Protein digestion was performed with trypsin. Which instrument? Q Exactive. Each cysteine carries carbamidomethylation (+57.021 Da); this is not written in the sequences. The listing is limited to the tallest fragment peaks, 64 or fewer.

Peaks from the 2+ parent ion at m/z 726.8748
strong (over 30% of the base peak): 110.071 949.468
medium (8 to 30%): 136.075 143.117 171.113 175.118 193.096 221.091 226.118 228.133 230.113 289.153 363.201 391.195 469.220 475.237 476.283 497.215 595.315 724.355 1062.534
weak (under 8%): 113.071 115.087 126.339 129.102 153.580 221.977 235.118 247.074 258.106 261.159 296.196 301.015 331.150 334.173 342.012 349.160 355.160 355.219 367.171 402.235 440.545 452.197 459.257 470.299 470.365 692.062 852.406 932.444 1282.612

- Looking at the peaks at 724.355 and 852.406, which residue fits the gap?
  Delta = 128.051; match: glutamine (Q) (residue mass 128.059).

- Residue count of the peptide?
  Length: 13 residues.

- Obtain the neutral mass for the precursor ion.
  Applying (m/z − 1.00728) × 2 yields 1451.735 Da.

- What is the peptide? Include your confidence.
  GIGYLPQESSVFR
Conf.: near certain, 99%

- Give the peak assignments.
  y_8: 949.468
imm(Y): 136.075
a_4: 363.201
a_2: 143.117
internal GY-CO: 193.096
b_3: 228.133
b_2: 171.113
y_8++: 475.237
y_6: 724.355
internal GY: 221.091
b_4: 391.195
internal QE-CO: 230.113
y_1: 175.118
y_5: 595.315
internal PQ: 226.118
internal PQE: 355.160
internal IGY: 334.173
y_7: 852.406
y_8-NH3: 932.444
internal QE: 258.106

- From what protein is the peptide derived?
  Putative lipopolysaccharide transport protein B: ATP-binding component of ABC superfamily (lptB, A0A0K2G9P8), residues 99 to 111.

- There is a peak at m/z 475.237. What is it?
  mz=475.237; ion=y_8++; description=the last 8 residues (PQESSVFR), charge 2+

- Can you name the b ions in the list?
  b2, b3 and b4.